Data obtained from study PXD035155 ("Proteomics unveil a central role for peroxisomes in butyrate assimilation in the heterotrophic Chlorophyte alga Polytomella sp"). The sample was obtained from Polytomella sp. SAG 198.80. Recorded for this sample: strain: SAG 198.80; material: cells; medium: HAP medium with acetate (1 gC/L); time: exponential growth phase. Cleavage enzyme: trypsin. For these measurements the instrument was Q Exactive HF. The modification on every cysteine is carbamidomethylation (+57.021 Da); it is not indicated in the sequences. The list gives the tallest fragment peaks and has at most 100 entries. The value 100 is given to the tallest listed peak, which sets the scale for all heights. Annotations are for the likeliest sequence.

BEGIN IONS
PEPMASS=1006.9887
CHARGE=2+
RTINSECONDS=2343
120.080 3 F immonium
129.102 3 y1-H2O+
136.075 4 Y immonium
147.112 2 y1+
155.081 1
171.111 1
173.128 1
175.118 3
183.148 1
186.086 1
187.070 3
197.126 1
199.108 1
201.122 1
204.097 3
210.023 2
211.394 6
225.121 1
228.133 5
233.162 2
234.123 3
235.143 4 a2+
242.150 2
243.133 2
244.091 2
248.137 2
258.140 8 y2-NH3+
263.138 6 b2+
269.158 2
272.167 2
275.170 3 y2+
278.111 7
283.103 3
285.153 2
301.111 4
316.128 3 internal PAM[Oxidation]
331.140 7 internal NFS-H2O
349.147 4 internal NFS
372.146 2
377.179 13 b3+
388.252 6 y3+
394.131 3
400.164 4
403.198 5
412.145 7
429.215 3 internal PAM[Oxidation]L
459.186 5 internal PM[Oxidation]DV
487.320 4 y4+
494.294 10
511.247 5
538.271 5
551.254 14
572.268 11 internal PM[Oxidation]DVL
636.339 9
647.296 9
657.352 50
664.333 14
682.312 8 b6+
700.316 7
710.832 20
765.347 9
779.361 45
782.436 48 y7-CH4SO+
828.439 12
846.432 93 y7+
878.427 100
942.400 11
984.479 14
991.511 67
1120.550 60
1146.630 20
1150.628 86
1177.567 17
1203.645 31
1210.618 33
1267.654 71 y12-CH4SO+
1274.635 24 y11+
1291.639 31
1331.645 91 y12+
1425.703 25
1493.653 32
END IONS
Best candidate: VYNFSAGPAM[Oxidation]LPM[Oxidation]DVLQK 0.99
Modified residues: oxidation on M10 and oxidation on M13
Elemental formula: C90H141N21O27S2
Theoretical neutral mass: 2011.9747 Da
Share of listed intensity explained: 34%
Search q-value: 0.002
Protein match: Phosphoserine aminotransferase (PPAR00522_LOCUS22059, A0A7S0VRF6)
Location: 38-55
Neutral mass: 2011.963 Da
Order not fixed by the main ion series: V1-Y2, F4-A6, P8-L11, P12-D14